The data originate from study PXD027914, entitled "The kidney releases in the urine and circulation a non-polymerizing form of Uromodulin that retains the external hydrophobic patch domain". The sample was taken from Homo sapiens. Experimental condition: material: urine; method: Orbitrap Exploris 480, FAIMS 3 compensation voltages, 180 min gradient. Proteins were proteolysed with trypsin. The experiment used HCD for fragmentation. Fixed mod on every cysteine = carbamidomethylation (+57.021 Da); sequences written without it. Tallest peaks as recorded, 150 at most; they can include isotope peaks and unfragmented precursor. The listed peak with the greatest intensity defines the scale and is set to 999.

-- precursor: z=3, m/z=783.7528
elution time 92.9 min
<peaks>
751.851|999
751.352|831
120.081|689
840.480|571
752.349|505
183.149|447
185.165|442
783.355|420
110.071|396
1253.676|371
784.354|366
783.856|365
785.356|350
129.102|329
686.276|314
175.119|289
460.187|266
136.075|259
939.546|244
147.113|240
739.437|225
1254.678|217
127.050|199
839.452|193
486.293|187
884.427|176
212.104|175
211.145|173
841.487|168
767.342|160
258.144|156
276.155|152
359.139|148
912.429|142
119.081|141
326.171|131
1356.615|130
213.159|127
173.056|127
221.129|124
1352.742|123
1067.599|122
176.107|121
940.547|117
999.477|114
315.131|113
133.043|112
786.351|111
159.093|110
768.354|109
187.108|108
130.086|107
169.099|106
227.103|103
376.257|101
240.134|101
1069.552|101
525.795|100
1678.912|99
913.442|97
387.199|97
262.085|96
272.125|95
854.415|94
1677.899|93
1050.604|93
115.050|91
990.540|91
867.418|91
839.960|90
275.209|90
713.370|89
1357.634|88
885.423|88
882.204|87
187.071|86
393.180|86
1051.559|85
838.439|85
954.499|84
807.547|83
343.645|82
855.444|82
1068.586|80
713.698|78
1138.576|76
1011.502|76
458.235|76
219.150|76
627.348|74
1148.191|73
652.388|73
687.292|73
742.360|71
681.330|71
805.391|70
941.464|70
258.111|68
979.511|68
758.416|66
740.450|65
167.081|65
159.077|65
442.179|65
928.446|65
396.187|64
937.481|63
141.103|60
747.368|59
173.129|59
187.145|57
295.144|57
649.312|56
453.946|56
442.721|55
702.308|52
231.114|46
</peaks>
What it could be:
#1 LVPNM(+15.99)TPEVVGEQVTSYLTKK	0.99
Modifications: oxidation on M5
Molecular formula: C104H173N25O34S
Calculated monoisotopic mass: 2348.2297 Da
Mass error: +2.9 ppm
Explained intensity: 30%
Species: Homo sapiens
Residues the ladder does not order: L1-V2, P3-T6, P7-V9, G11-E12, S16-L18
Peaks accounted for:
129.102 → y1-H2O
130.086 → y1-NH3
136.075 → immonium Y
147.113 → y1
185.165 → a2
213.159 → b2
275.209 → y2
315.131 → GEQ internal
326.171 → PEV internal
359.139 → PNM(+15.99) internal
376.257 → y3
460.187 → PNM(+15.99)T internal
525.795 → y9-NH3^2
627.348 → y11^2
739.437 → y6
839.452 → y15^2
839.960 → y15^2 13C
840.480 → y7
841.487 → y7 13C
939.546 → y8
940.547 → y8 13C
954.499 → y17-H2O^2
979.511 → b9-H2O
1011.502 → y18-H2O^2
1050.604 → y9-NH3
1067.599 → y9
1253.676 → y11
1254.678 → y11 13C
1352.742 → y12
1677.899 → y15
1678.912 → y15 13C